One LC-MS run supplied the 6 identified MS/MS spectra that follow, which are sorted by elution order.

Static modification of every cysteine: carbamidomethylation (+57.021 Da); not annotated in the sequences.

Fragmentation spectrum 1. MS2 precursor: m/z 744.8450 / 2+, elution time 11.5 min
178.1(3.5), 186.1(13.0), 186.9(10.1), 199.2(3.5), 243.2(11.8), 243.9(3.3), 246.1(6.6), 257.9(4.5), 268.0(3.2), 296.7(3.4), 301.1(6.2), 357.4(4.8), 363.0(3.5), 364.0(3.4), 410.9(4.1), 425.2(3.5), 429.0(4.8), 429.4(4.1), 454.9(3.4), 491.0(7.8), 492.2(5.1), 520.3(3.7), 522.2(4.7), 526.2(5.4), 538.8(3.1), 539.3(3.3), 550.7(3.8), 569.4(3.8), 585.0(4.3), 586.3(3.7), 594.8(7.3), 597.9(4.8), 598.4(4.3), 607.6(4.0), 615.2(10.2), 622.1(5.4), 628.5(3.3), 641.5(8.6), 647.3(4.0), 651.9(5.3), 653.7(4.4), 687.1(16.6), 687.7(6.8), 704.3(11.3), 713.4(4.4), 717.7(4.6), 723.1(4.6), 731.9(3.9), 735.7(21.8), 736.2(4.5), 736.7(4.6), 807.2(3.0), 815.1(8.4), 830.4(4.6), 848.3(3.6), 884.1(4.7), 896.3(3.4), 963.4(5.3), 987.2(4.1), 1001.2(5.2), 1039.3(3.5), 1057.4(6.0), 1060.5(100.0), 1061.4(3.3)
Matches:
- DAGGKPDQESEEVK | near certain, 99%
Fragment annotation:
178.1(3.5) <n/a>, 186.1(13.0) <n/a>, 186.9(10.1) <n/a>, 199.2(3.5) <n/a>, 243.2(11.8) <n/a>, 243.9(3.3) <b3>, 246.1(6.6) <y2>, 257.9(4.5) <n/a>, 268.0(3.2) <n/a>, 296.7(3.4) <n/a>, 301.1(6.2) <b4>, 357.4(4.8) <n/a>, 363.0(3.5) <n/a>, 364.0(3.4) <n/a>, 410.9(4.1) <n/a>, 425.2(3.5) <n/a>, 429.0(4.8) <b5>, 429.4(4.1) <n/a>, 454.9(3.4) <n/a>, 491.0(7.8) <n/a>, 492.2(5.1) <n/a>, 520.3(3.7) <n/a>, 522.2(4.7) <n/a>, 526.2(5.4) <b6>, 538.8(3.1) <n/a>, 539.3(3.3) <n/a>, 550.7(3.8) <n/a>, 569.4(3.8) <n/a>, 585.0(4.3) <n/a>, 586.3(3.7) <n/a>, 594.8(7.3) <n/a>, 597.9(4.8) <n/a>, 598.4(4.3) <n/a>, 607.6(4.0) <n/a>, 615.2(10.2) <n/a>, 622.1(5.4) <n/a>, 628.5(3.3) <n/a>, 641.5(8.6) <b7>, 647.3(4.0) <n/a>, 651.9(5.3) <n/a>, 653.7(4.4) <n/a>, 687.1(16.6) <y13^2>, 687.7(6.8) <n/a>, 704.3(11.3) <n/a>, 713.4(4.4) <n/a>, 717.7(4.6) <n/a>, 723.1(4.6) <n/a>, 731.9(3.9) <n/a>, 735.7(21.8) <parent-H2O^2>, 736.2(4.5) <n/a>, 736.7(4.6) <n/a>, 807.2(3.0) <n/a>, 815.1(8.4) <n/a>, 830.4(4.6) <y7-H2O>, 848.3(3.6) <y7>, 884.1(4.7) <n/a>, 896.3(3.4) <n/a>, 963.4(5.3) <y8>, 987.2(4.1) <n/a>, 1001.2(5.2) <n/a>, 1039.3(3.5) <n/a>, 1057.4(6.0) <n/a>, 1060.5(100.0) <y9>, 1061.4(3.3) <y9 iso1>

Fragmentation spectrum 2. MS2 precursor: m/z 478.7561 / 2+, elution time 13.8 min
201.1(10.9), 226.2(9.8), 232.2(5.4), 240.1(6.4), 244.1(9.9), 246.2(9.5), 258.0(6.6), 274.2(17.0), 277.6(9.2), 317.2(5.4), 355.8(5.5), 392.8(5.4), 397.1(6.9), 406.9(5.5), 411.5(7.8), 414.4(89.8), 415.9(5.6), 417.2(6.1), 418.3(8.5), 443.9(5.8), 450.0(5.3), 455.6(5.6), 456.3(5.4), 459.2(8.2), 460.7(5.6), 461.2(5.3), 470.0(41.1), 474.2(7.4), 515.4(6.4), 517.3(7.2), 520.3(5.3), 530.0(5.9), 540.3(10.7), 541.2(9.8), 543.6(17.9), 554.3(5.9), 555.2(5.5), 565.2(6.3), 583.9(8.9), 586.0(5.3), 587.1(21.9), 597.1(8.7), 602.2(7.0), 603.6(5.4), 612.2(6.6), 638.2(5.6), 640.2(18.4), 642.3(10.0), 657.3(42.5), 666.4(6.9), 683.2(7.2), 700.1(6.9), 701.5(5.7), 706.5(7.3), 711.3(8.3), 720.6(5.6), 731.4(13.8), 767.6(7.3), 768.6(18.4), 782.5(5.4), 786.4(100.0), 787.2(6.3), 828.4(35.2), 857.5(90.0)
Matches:
- VAENEPAVK | near certain, 99%
Fragment annotation:
201.1(10.9) <n/a>, 226.2(9.8) <n/a>, 232.2(5.4) <n/a>, 240.1(6.4) <n/a>, 244.1(9.9) <n/a>, 246.2(9.5) <y2>, 258.0(6.6) <n/a>, 274.2(17.0) <n/a>, 277.6(9.2) <n/a>, 317.2(5.4) <y3>, 355.8(5.5) <n/a>, 392.8(5.4) <n/a>, 397.1(6.9) <n/a>, 406.9(5.5) <n/a>, 411.5(7.8) <n/a>, 414.4(89.8) <y4>, 415.9(5.6) <n/a>, 417.2(6.1) <n/a>, 418.3(8.5) <n/a>, 443.9(5.8) <n/a>, 450.0(5.3) <n/a>, 455.6(5.6) <n/a>, 456.3(5.4) <n/a>, 459.2(8.2) <n/a>, 460.7(5.6) <n/a>, 461.2(5.3) <n/a>, 470.0(41.1) <parent-H2O^2>, 474.2(7.4) <n/a>, 515.4(6.4) <n/a>, 517.3(7.2) <n/a>, 520.3(5.3) <n/a>, 530.0(5.9) <n/a>, 540.3(10.7) <n/a>, 541.2(9.8) <n/a>, 543.6(17.9) <y5 or b5>, 554.3(5.9) <n/a>, 555.2(5.5) <n/a>, 565.2(6.3) <n/a>, 583.9(8.9) <n/a>, 586.0(5.3) <n/a>, 587.1(21.9) <n/a>, 597.1(8.7) <n/a>, 602.2(7.0) <n/a>, 603.6(5.4) <n/a>, 612.2(6.6) <n/a>, 638.2(5.6) <n/a>, 640.2(18.4) <b6>, 642.3(10.0) <n/a>, 657.3(42.5) <y6>, 666.4(6.9) <n/a>, 683.2(7.2) <n/a>, 700.1(6.9) <n/a>, 701.5(5.7) <n/a>, 706.5(7.3) <n/a>, 711.3(8.3) <b7>, 720.6(5.6) <n/a>, 731.4(13.8) <n/a>, 767.6(7.3) <n/a>, 768.6(18.4) <n/a>, 782.5(5.4) <n/a>, 786.4(100.0) <y7>, 787.2(6.3) <n/a>, 828.4(35.2) <n/a>, 857.5(90.0) <y8>

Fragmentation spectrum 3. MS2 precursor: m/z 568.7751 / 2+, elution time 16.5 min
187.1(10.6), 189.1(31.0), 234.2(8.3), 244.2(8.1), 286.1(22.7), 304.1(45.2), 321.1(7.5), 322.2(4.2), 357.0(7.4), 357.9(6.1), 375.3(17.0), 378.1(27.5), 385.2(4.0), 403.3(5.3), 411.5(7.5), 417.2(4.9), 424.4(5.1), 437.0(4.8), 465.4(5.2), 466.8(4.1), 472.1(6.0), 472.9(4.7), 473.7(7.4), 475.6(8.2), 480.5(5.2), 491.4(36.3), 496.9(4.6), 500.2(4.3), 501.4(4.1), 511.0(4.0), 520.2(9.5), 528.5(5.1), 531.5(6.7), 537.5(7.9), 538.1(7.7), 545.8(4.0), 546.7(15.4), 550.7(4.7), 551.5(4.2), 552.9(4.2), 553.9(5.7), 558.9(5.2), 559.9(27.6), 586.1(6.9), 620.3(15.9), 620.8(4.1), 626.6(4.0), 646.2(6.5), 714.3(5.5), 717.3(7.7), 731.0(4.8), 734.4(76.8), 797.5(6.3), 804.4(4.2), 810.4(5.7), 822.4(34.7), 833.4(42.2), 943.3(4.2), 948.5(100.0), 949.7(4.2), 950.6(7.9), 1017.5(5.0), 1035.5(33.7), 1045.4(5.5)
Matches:
- TSDVNEIGSSK | near certain, 99%
Fragment annotation:
187.1(10.6) <n/a>, 189.1(31.0) <b2>, 234.2(8.3) <y2>, 244.2(8.1) <n/a>, 286.1(22.7) <b3-H2O>, 304.1(45.2) <b3>, 321.1(7.5) <y3>, 322.2(4.2) <n/a>, 357.0(7.4) <n/a>, 357.9(6.1) <n/a>, 375.3(17.0) <a4>, 378.1(27.5) <y4>, 385.2(4.0) <b4-H2O>, 403.3(5.3) <b4>, 411.5(7.5) <n/a>, 417.2(4.9) <n/a>, 424.4(5.1) <n/a>, 437.0(4.8) <n/a>, 465.4(5.2) <n/a>, 466.8(4.1) <n/a>, 472.1(6.0) <n/a>, 472.9(4.7) <n/a>, 473.7(7.4) <n/a>, 475.6(8.2) <n/a>, 480.5(5.2) <n/a>, 491.4(36.3) <y5>, 496.9(4.6) <n/a>, 500.2(4.3) <b5-NH3>, 501.4(4.1) <n/a>, 511.0(4.0) <n/a>, 520.2(9.5) <n/a>, 528.5(5.1) <n/a>, 531.5(6.7) <n/a>, 537.5(7.9) <n/a>, 538.1(7.7) <n/a>, 545.8(4.0) <n/a>, 546.7(15.4) <n/a>, 550.7(4.7) <n/a>, 551.5(4.2) <n/a>, 552.9(4.2) <n/a>, 553.9(5.7) <n/a>, 558.9(5.2) <n/a>, 559.9(27.6) <parent-H2O^2>, 586.1(6.9) <n/a>, 620.3(15.9) <y6>, 620.8(4.1) <n/a>, 626.6(4.0) <n/a>, 646.2(6.5) <n/a>, 714.3(5.5) <n/a>, 717.3(7.7) <y7-NH3>, 731.0(4.8) <n/a>, 734.4(76.8) <y7>, 797.5(6.3) <n/a>, 804.4(4.2) <n/a>, 810.4(5.7) <n/a>, 822.4(34.7) <n/a>, 833.4(42.2) <y8>, 943.3(4.2) <n/a>, 948.5(100.0) <y9>, 949.7(4.2) <y9 iso1>, 950.6(7.9) <n/a>, 1017.5(5.0) <y10-H2O>, 1035.5(33.7) <y10>, 1045.4(5.5) <n/a>

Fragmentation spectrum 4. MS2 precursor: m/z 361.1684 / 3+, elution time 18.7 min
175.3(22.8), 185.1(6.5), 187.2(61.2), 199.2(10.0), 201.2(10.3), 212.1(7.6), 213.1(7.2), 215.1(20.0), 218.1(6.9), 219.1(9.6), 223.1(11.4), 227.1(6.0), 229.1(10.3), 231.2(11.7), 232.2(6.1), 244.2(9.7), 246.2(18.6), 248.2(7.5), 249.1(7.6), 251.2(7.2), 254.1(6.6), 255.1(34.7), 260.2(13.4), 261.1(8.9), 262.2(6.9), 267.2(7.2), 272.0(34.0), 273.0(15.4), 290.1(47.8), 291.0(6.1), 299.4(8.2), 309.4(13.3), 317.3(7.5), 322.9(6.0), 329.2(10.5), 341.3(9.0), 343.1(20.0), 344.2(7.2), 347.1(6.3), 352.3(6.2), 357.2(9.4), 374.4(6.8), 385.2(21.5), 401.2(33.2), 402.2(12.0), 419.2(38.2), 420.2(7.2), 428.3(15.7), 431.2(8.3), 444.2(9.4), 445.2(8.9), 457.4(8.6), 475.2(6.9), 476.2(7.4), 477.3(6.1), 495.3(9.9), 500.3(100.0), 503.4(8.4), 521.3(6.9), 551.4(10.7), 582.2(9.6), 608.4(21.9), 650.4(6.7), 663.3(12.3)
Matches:
- DRLDYEDR | near certain, 99%
Fragment annotation:
175.3(22.8) <n/a>, 185.1(6.5) <n/a>, 187.2(61.2) <n/a>, 199.2(10.0) <n/a>, 201.2(10.3) <n/a>, 212.1(7.6) <n/a>, 213.1(7.2) <n/a>, 215.1(20.0) <n/a>, 218.1(6.9) <n/a>, 219.1(9.6) <n/a>, 223.1(11.4) <n/a>, 227.1(6.0) <n/a>, 229.1(10.3) <n/a>, 231.2(11.7) <n/a>, 232.2(6.1) <n/a>, 244.2(9.7) <n/a>, 246.2(18.6) <n/a>, 248.2(7.5) <n/a>, 249.1(7.6) <n/a>, 251.2(7.2) <n/a>, 254.1(6.6) <b2-H2O>, 255.1(34.7) <n/a>, 260.2(13.4) <n/a>, 261.1(8.9) <n/a>, 262.2(6.9) <n/a>, 267.2(7.2) <n/a>, 272.0(34.0) <b2>, 273.0(15.4) <n/a>, 290.1(47.8) <y2>, 291.0(6.1) <n/a>, 299.4(8.2) <n/a>, 309.4(13.3) <n/a>, 317.3(7.5) <n/a>, 322.9(6.0) <n/a>, 329.2(10.5) <n/a>, 341.3(9.0) <n/a>, 343.1(20.0) <n/a>, 344.2(7.2) <n/a>, 347.1(6.3) <n/a>, 352.3(6.2) <n/a>, 357.2(9.4) <a3>, 374.4(6.8) <n/a>, 385.2(21.5) <b3>, 401.2(33.2) <y3-H2O>, 402.2(12.0) <y3-H2O iso1>, 419.2(38.2) <y3>, 420.2(7.2) <y3 iso1>, 428.3(15.7) <n/a>, 431.2(8.3) <n/a>, 444.2(9.4) <n/a>, 445.2(8.9) <n/a>, 457.4(8.6) <n/a>, 475.2(6.9) <n/a>, 476.2(7.4) <n/a>, 477.3(6.1) <n/a>, 495.3(9.9) <n/a>, 500.3(100.0) <b4>, 503.4(8.4) <n/a>, 521.3(6.9) <n/a>, 551.4(10.7) <n/a>, 582.2(9.6) <y4>, 608.4(21.9) <n/a>, 650.4(6.7) <n/a>, 663.3(12.3) <b5>

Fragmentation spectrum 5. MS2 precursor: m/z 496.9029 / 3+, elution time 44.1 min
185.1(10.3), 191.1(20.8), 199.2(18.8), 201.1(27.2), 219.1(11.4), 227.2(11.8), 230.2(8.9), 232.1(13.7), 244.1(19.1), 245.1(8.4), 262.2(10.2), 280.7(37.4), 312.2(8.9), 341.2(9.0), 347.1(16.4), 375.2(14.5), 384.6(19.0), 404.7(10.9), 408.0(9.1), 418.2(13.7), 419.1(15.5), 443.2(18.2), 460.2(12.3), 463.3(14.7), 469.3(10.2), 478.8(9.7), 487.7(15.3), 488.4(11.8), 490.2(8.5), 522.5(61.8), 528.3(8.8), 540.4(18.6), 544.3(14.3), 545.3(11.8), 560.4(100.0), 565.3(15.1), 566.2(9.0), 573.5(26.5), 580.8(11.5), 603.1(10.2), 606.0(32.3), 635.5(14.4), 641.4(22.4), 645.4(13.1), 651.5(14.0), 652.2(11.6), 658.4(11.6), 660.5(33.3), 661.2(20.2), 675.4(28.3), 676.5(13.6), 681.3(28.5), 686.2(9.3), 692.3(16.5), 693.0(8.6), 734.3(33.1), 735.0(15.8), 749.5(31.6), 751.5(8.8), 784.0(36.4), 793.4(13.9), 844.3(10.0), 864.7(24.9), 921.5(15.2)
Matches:
- LLCEGLQDPQCR | near certain, 99%
Fragment annotation:
185.1(10.3) <n/a>, 191.1(20.8) <n/a>, 199.2(18.8) <a2>, 201.1(27.2) <n/a>, 219.1(11.4) <n/a>, 227.2(11.8) <b2>, 230.2(8.9) <n/a>, 232.1(13.7) <n/a>, 244.1(19.1) <n/a>, 245.1(8.4) <n/a>, 262.2(10.2) <n/a>, 280.7(37.4) <y4^2>, 312.2(8.9) <n/a>, 341.2(9.0) <n/a>, 347.1(16.4) <n/a>, 375.2(14.5) <n/a>, 384.6(19.0) <n/a>, 404.7(10.9) <n/a>, 408.0(9.1) <b7^2>, 418.2(13.7) <n/a>, 419.1(15.5) <n/a>, 443.2(18.2) <n/a>, 460.2(12.3) <n/a>, 463.3(14.7) <y3>, 469.3(10.2) <n/a>, 478.8(9.7) <n/a>, 487.7(15.3) <n/a>, 488.4(11.8) <n/a>, 490.2(8.5) <n/a>, 522.5(61.8) <n/a>, 528.3(8.8) <n/a>, 540.4(18.6) <n/a>, 544.3(14.3) <n/a>, 545.3(11.8) <n/a>, 560.4(100.0) <y4>, 565.3(15.1) <n/a>, 566.2(9.0) <n/a>, 573.5(26.5) <b5>, 580.8(11.5) <n/a>, 603.1(10.2) <n/a>, 606.0(32.3) <n/a>, 635.5(14.4) <n/a>, 641.4(22.4) <n/a>, 645.4(13.1) <n/a>, 651.5(14.0) <n/a>, 652.2(11.6) <n/a>, 658.4(11.6) <n/a>, 660.5(33.3) <n/a>, 661.2(20.2) <n/a>, 675.4(28.3) <y5>, 676.5(13.6) <y5 iso1>, 681.3(28.5) <n/a>, 686.2(9.3) <n/a>, 692.3(16.5) <n/a>, 693.0(8.6) <n/a>, 734.3(33.1) <n/a>, 735.0(15.8) <n/a>, 749.5(31.6) <n/a>, 751.5(8.8) <n/a>, 784.0(36.4) <n/a>, 793.4(13.9) <n/a>, 844.3(10.0) <n/a>, 864.7(24.9) <n/a>, 921.5(15.2) <n/a>

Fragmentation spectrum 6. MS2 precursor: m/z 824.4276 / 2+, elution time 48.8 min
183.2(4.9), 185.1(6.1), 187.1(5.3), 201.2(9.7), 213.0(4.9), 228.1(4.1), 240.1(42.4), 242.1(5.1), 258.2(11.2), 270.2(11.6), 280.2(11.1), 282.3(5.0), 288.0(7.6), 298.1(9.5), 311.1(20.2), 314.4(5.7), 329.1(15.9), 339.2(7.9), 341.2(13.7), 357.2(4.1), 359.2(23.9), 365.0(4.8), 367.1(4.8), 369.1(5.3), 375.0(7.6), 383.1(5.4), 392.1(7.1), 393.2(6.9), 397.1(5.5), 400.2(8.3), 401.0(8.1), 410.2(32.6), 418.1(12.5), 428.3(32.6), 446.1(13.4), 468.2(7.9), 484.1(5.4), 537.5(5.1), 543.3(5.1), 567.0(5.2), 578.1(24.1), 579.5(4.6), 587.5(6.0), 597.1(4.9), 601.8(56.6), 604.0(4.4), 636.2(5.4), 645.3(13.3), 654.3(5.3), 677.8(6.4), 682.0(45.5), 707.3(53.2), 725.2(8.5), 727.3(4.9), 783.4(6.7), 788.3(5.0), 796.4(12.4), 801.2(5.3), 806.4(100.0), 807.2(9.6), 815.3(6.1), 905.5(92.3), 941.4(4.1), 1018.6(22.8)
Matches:
- EGVPGAAGAHVDGELLR | very likely, 90%
Fragment annotation:
183.2(4.9) <n/a>, 185.1(6.1) <n/a>, 187.1(5.3) <b2>, 201.2(9.7) <n/a>, 213.0(4.9) <n/a>, 228.1(4.1) <n/a>, 240.1(42.4) <n/a>, 242.1(5.1) <n/a>, 258.2(11.2) <a3>, 270.2(11.6) <y2-H2O>, 280.2(11.1) <n/a>, 282.3(5.0) <n/a>, 288.0(7.6) <y2>, 298.1(9.5) <n/a>, 311.1(20.2) <n/a>, 314.4(5.7) <n/a>, 329.1(15.9) <n/a>, 339.2(7.9) <n/a>, 341.2(13.7) <n/a>, 357.2(4.1) <n/a>, 359.2(23.9) <n/a>, 365.0(4.8) <n/a>, 367.1(4.8) <n/a>, 369.1(5.3) <n/a>, 375.0(7.6) <n/a>, 383.1(5.4) <b4>, 392.1(7.1) <n/a>, 393.2(6.9) <n/a>, 397.1(5.5) <n/a>, 400.2(8.3) <n/a>, 401.0(8.1) <n/a>, 410.2(32.6) <n/a>, 418.1(12.5) <n/a>, 428.3(32.6) <n/a>, 446.1(13.4) <n/a>, 468.2(7.9) <n/a>, 484.1(5.4) <n/a>, 537.5(5.1) <n/a>, 543.3(5.1) <n/a>, 567.0(5.2) <n/a>, 578.1(24.1) <n/a>, 579.5(4.6) <n/a>, 587.5(6.0) <y5>, 597.1(4.9) <n/a>, 601.8(56.6) <n/a>, 604.0(4.4) <n/a>, 636.2(5.4) <n/a>, 645.3(13.3) <n/a>, 654.3(5.3) <n/a>, 677.8(6.4) <n/a>, 682.0(45.5) <y14^2>, 707.3(53.2) <n/a>, 725.2(8.5) <n/a>, 727.3(4.9) <n/a>, 783.4(6.7) <y7-H2O>, 788.3(5.0) <n/a>, 796.4(12.4) <n/a>, 801.2(5.3) <n/a>, 806.4(100.0) <n/a>, 807.2(9.6) <n/a>, 815.3(6.1) <n/a>, 905.5(92.3) <n/a>, 941.4(4.1) <n/a>, 1018.6(22.8) <n/a>

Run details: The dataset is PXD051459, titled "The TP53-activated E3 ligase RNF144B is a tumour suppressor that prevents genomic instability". This sample is of Mus musculus origin. Recorded for this sample: material: oncogene-expressing (E1A, HRas G12V) mouse embryonic fibroblasts; genotype: Rnf144b knockdown (shRNA); medium: DMEM with 10% FBS. The protein sample was treated with trypsin for digestion. Spectra from Orbitrap Eclipse, fragmentation method HCD. Expect fragment mass errors of up to 0.5 m/z.